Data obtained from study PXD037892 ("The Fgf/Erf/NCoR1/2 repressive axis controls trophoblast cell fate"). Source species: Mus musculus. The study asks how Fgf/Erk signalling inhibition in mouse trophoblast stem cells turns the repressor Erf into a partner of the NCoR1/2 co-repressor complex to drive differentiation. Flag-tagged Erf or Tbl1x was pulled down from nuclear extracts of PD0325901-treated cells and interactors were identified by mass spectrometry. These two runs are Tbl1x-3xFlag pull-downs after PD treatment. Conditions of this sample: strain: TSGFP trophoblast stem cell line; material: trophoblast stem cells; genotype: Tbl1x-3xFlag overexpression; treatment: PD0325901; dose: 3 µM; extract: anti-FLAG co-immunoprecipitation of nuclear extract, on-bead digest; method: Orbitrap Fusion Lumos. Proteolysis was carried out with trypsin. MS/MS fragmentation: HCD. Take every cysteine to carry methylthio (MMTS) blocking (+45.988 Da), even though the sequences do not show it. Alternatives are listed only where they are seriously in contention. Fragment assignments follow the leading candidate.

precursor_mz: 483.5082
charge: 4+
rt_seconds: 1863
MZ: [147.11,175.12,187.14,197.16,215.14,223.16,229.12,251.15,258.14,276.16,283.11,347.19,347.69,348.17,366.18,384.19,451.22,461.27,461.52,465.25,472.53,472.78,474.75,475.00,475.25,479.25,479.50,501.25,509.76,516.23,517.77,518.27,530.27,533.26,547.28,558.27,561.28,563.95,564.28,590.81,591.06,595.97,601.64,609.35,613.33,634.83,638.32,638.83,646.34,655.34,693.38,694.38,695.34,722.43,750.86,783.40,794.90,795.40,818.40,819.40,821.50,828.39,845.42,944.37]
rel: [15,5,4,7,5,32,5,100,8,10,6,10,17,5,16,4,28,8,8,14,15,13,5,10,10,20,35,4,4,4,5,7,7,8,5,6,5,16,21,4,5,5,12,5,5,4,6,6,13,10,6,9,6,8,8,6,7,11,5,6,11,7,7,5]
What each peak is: 479.50 prec-NH3++++ isotope | 564.28 y14+++ isotope | 479.25 prec-NH3++++ | 563.95 y14+++ | 147.11 y1 | 646.34 y5 | 601.64 y15+++ | 795.40 y13++ isotope | 276.16 y2 | 258.14 y2-H2O | 750.86 y12-NH3++ | 533.26 y4 | 845.42 y14++ | 794.90 y13++ | 518.27 b9++ | 530.27 y13+++ | 783.40 y6 | 695.34 y11++ | 638.83 y10++ isotope | 638.32 y10++ | 561.28 y9-NH3++ | 634.83 b11-NH3++ | 516.23 y4-NH3 | 509.76 b9-NH3++
Candidate: KLTAQNHQNLHIQEEK - very high
Modified residues: none
Chemical formula: C82H135N27O27
Bonds covered: 11 of 15
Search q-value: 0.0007
Organism: Mus musculus
Observed mass: 1930.004 Da
Order not shown by the fragments: A4-Q5, H7-N9, Q13-E14